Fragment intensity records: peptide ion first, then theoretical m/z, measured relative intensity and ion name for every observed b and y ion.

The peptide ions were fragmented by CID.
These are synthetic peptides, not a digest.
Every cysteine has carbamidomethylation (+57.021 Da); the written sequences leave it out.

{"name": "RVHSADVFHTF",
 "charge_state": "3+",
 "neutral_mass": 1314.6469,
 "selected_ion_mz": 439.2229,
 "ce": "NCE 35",
 "peak_mz": [166.086, 197.121, 202.600, 240.638, 256.177, 267.134, 276.134, 276.156, 333.670, 383.182, 383.204, 393.236, 404.193, 418.701, 456.738, 462.217, 480.268, 525.267, 530.746, 551.261, 551.305, 575.791, 580.280, 650.330, 666.332, 765.357, 765.400, 836.394, 912.469, 923.426],
 "rel_int": [837, 247, 6, 271, 95, 873, 522, 522, 582, 403, 403, 477, 224, 652, 88, 132, 92, 532, 90, 332, 332, 1000, 58, 192, 88, 442, 442, 67, 98, 10],
 "annotation": ["y1", "b3 2+", "y3 2+", "b4 2+", "b2", "y2", "y4 2+", "b5 2+", "b6 2+", "y6 2+", "b7 2+", "b3", "y3", "y7 2+", "b8 2+", "y8 2+", "b4", "b9 2+", "y9 2+", "y4", "b5", "b10 2+", "y10 2+", "y5", "b6", "y6", "b7", "y7", "b8", "y8"]}

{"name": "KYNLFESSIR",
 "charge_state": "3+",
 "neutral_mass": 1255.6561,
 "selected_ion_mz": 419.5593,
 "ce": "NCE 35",
 "peak_mz": [136.074, 175.119, 188.121, 231.637, 260.150, 288.203, 292.166, 296.158, 333.684, 369.693, 375.235, 398.205, 406.208, 426.235, 441.721, 462.267, 485.237, 519.293, 591.310, 666.361, 738.378, 795.404, 882.436],
 "rel_int": [17, 399, 18, 141, 7, 214, 32, 163, 709, 129, 217, 1000, 190, 52, 166, 701, 65, 968, 732, 277, 14, 79, 1],
 "annotation": ["Imm-Y", "y1", "y3 2+", "y4 2+", "b4 2+", "y2", "b2", "y5 2+", "b5 2+", "y6 2+", "y3", "b6 2+", "b3", "y7 2+", "b7 2+", "y4", "b8 2+", "b4", "y5", "b5", "y6", "b6", "b7"]}

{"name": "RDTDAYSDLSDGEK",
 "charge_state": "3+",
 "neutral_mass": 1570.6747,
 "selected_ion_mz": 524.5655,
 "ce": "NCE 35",
 "peak_mz": [187.095, 268.122, 272.135, 276.155, 280.127, 324.664, 333.177, 361.659, 373.183, 382.177, 405.175, 425.693, 448.204, 462.688, 488.210, 507.225, 535.236, 542.743, 559.247, 562.746, 600.257, 620.260, 648.320, 650.781, 713.292, 722.310, 763.347, 809.342, 850.379, 924.369, 1013.442, 1037.453, 1124.485, 1239.512],
 "rel_int": [7, 7, 11, 33, 22, 85, 89, 326, 36, 136, 508, 514, 212, 387, 140, 212, 1000, 12, 614, 342, 12, 140, 457, 1, 362, 479, 429, 96, 405, 314, 20, 1, 3, 1],
 "annotation": ["b3 2+", "y5 2+", "b2", "y2", "b5 2+", "y6 2+", "y3", "b6 2+", "b3", "y7 2+", "b7 2+", "y8 2+", "y4", "b8 2+", "b4", "y9 2+", "y5", "y10 2+", "b5", "b10 2+", "y11 2+", "b11 2+", "y6", "y12 2+", "b13 2+", "b6", "y7", "b7", "y8", "b8", "y9", "b9", "b10", "b11"]}

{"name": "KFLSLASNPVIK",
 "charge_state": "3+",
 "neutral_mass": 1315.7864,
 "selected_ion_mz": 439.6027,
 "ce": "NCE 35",
 "peak_mz": [147.113, 195.131, 228.663, 238.647, 260.197, 276.171, 285.684, 295.189, 329.200, 330.708, 359.265, 364.719, 374.224, 389.255, 421.261, 431.245, 456.318, 476.287, 479.771, 521.319, 529.306, 570.361, 585.848, 589.371, 657.393, 660.408, 728.430, 747.440, 861.483, 1041.630, 1057.604],
 "rel_int": [124, 1, 76, 32, 82, 10, 151, 29, 314, 1000, 27, 561, 290, 72, 91, 307, 465, 162, 20, 31, 102, 266, 317, 617, 734, 244, 182, 32, 12, 4, 10],
 "annotation": ["y1", "b3 2+", "y4 2+", "b4 2+", "y2", "b2", "y5 2+", "b5 2+", "y6 2+", "b6 2+", "y3", "y7 2+", "b7 2+", "b3", "y8 2+", "b8 2+", "y4", "b4", "b9 2+", "y10 2+", "b10 2+", "y5", "b11 2+", "b5", "y6", "b6", "y7", "b7", "b8", "y10", "b10"]}

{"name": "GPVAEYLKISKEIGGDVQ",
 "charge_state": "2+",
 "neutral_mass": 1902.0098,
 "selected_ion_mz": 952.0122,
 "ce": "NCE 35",
 "peak_mz": [325.187, 361.172, 418.193, 454.230, 475.215, 486.282, 523.280, 587.327, 588.299, 593.845, 617.293, 643.869, 658.366, 714.909, 717.341, 725.401, 730.377, 743.419, 771.930, 789.922, 825.441, 829.443, 845.436, 858.472, 874.975, 878.978, 932.468, 971.556, 1045.552, 1058.588, 1173.647, 1186.683, 1286.731, 1315.726, 1428.810, 1449.795, 1485.831, 1542.853, 1578.837, 1649.875, 1657.880, 1748.943, 1756.948],
 "rel_int": [18, 3, 23, 88, 83, 5, 10, 8, 101, 2, 113, 12, 35, 77, 63, 16, 282, 40, 32, 37, 129, 1000, 179, 127, 15, 703, 319, 368, 289, 256, 263, 117, 128, 115, 391, 79, 79, 27, 26, 18, 41, 2, 19],
 "annotation": ["b4", "y3", "y4", "b5", "y5", "b9 2+", "y10 2+", "y11 2+", "y6", "b11 2+", "b6", "y12 2+", "b12 2+", "b13 2+", "y7", "y13 2+", "b7", "b14 2+", "b15 2+", "y14 2+", "y15 2+", "b16 2+", "y8", "b8", "y16 2+", "b17 2+", "y9", "b9", "y10", "b10", "y11", "b11", "y12", "b12", "b13", "y13", "b14", "b15", "y14", "y15", "b16", "y16", "b17"]}

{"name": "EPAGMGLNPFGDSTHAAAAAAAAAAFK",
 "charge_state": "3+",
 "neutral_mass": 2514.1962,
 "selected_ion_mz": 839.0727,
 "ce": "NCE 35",
 "peak_mz": [254.150, 294.181, 298.140, 325.187, 355.161, 360.706, 365.218, 396.224, 431.743, 436.255, 467.261, 486.202, 507.293, 543.223, 571.309, 578.330, 621.833, 649.367, 656.307, 665.349, 720.404, 722.863, 751.373, 756.333, 770.350, 791.441, 824.908, 827.370, 862.478, 867.403, 873.434, 930.455, 933.515, 969.444, 986.997, 1004.552, 1004.963, 1014.471, 1015.508, 1040.481, 1071.493, 1081.028, 1109.539, 1111.518, 1141.611, 1145.058, 1185.053, 1186.520, 1193.584, 1242.659, 1329.691, 1374.599, 1444.718, 1501.739, 1582.695],
 "rel_int": [2, 5, 4, 6, 2, 2, 5, 2, 4, 14, 3, 10, 22, 9, 20, 19, 8, 61, 13, 50, 78, 27, 101, 11, 17, 67, 23, 163, 62, 4, 654, 485, 38, 11, 154, 21, 21, 3, 1000, 16, 5, 22, 49, 13, 11, 37, 12, 14, 6, 2, 3, 1, 3, 1, 1],
 "annotation": ["y5 2+", "y2", "b3", "y7 2+", "b4", "y8 2+", "y3", "y9 2+", "y10 2+", "y4", "y11 2+", "b5", "y5", "b6", "y13 2+", "y6", "y14 2+", "y7", "b7", "y15 2+", "y8", "y16 2+", "y17 2+", "b15 2+", "b8", "y9", "y18 2+", "b17 2+", "y10", "b9", "y19 2+", "y20 2+", "y11", "b21 2+", "y21 2+", "y12", "b22 2+", "b10", "y22 2+", "b23 2+", "b11", "y23 2+", "y24 2+", "b25 2+", "y13", "y25 2+", "b26 2+", "b12", "y26 2+", "y14", "y15", "b14", "y16", "y17", "b16"]}

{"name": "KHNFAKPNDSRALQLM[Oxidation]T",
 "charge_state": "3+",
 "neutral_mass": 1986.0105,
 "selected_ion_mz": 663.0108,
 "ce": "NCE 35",
 "peak_mz": [266.161, 267.101, 363.706, 380.185, 380.204, 412.232, 468.253, 469.254, 508.244, 526.767, 527.273, 570.283, 631.314, 648.334, 683.852, 692.365, 695.361, 726.405, 730.880, 740.394, 804.414, 804.424, 823.457, 861.436, 929.965, 934.483, 935.498, 937.500, 1050.525, 1052.527, 1139.559, 1164.568, 1261.620, 1389.715, 1460.753],
 "rel_int": [38, 66, 30, 71, 71, 3, 4, 2, 36, 81, 45, 7, 149, 56, 24, 8, 12, 89, 58, 296, 582, 582, 8, 957, 1000, 243, 192, 6, 20, 21, 2, 5, 51, 5, 1],
 "annotation": ["b2", "y2", "b6 2+", "y3", "b3", "b7 2+", "y8 2+", "b8 2+", "y4", "b9 2+", "b4", "b10 2+", "y11 2+", "b11 2+", "b12 2+", "y6", "y12 2+", "b6", "y13 2+", "b13 2+", "y14 2+", "b14 2+", "b7", "y15 2+", "y16 2+", "b16 2+", "y8", "b8", "y9", "b9", "b10", "y10", "y11", "y12", "y13"]}

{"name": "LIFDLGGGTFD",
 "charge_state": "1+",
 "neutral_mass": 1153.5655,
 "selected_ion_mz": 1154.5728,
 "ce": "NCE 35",
 "peak_mz": [374.244, 382.161, 439.182, 489.271, 496.204, 553.225, 602.355, 659.376, 666.309, 716.398, 773.419, 781.336, 874.467, 928.405, 1021.535, 1041.489],
 "rel_int": [22, 10, 10, 134, 17, 333, 186, 163, 300, 199, 338, 169, 1000, 603, 965, 16],
 "annotation": ["b3", "y3", "y4", "b4", "y5", "y6", "b5", "b6", "y7", "b7", "b8", "y8", "b9", "y9", "b10", "y10"]}

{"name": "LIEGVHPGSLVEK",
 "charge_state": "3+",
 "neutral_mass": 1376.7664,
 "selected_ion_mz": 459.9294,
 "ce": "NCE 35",
 "peak_mz": [147.113, 188.116, 227.175, 276.155, 288.174, 325.187, 356.218, 365.211, 375.224, 402.224, 413.239, 433.740, 445.740, 483.274, 488.308, 502.282, 511.785, 512.308, 576.306, 616.338, 632.848, 649.367, 729.414, 746.420, 803.441, 866.473, 1003.557],
 "rel_int": [1, 1, 76, 2, 1, 4, 11, 17, 2, 4, 2, 12, 8, 4, 1, 2, 59, 33, 1000, 3, 44, 6, 10, 1, 1, 1, 1],
 "annotation": ["y1", "y3 2+", "b2", "y2", "y5 2+", "b6 2+", "b3", "y7 2+", "y3", "b8 2+", "b4", "y8 2+", "b9 2+", "y9 2+", "y4", "b10 2+", "y10 2+", "b5", "y11 2+", "b12 2+", "y12 2+", "b6", "y7", "b7", "b8", "y8", "b10"]}

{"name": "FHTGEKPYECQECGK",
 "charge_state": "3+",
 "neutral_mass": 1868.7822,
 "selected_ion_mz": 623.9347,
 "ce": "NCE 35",
 "peak_mz": [204.134, 222.106, 247.107, 285.135, 364.165, 386.182, 391.152, 399.201, 443.204, 480.732, 493.208, 537.205, 545.254, 572.246, 585.731, 621.266, 649.779, 689.298, 700.341, 714.300, 742.811, 753.820, 781.297, 793.335, 797.394, 833.835, 861.864, 862.346, 910.339, 960.457, 1073.403, 1089.500, 1170.455, 1249.531, 1298.550, 1377.589],
 "rel_int": [10, 2, 1, 409, 50, 41, 13, 2, 1, 8, 16, 6, 13, 14, 37, 1, 70, 12, 16, 11, 352, 29, 50, 1000, 5, 9, 27, 27, 26, 5, 14, 7, 60, 2, 2, 1],
 "annotation": ["y2", "b4 2+", "y4 2+", "b2", "y3", "b3", "y6 2+", "b7 2+", "b4", "b8 2+", "y4", "y8 2+", "b9 2+", "b5", "y9 2+", "y5", "y10 2+", "b11 2+", "b6", "y11 2+", "y12 2+", "b12 2+", "y6", "y13 2+", "b7", "b13 2+", "y14 2+", "b14 2+", "y7", "b8", "y8", "b9", "y9", "b10", "y10", "b11"]}

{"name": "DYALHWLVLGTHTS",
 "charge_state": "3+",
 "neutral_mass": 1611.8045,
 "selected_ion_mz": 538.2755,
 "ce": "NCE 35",
 "peak_mz": [207.098, 223.106, 279.098, 308.158, 344.156, 350.135, 357.693, 393.682, 414.235, 445.204, 450.224, 463.219, 499.758, 502.226, 507.274, 556.300, 575.804, 584.811, 600.278, 615.310, 632.346, 635.335, 667.864, 703.864, 714.378, 749.396, 754.388, 786.357, 827.462, 899.441, 998.509, 1013.541, 1111.594],
 "rel_int": [15, 7, 46, 130, 25, 30, 55, 41, 21, 102, 173, 44, 824, 786, 114, 1000, 28, 172, 18, 364, 57, 64, 271, 53, 100, 16, 123, 19, 22, 101, 212, 9, 2],
 "annotation": ["y2", "y4 2+", "b2", "y6 2+", "y3", "b3", "y7 2+", "b6 2+", "y8 2+", "y4", "b7 2+", "b4", "b8 2+", "y5", "y9 2+", "b9 2+", "y10 2+", "b10 2+", "b5", "y6", "y11 2+", "b11 2+", "y12 2+", "b12 2+", "y7", "y13 2+", "b13 2+", "b6", "y8", "b7", "b8", "y9", "b9"]}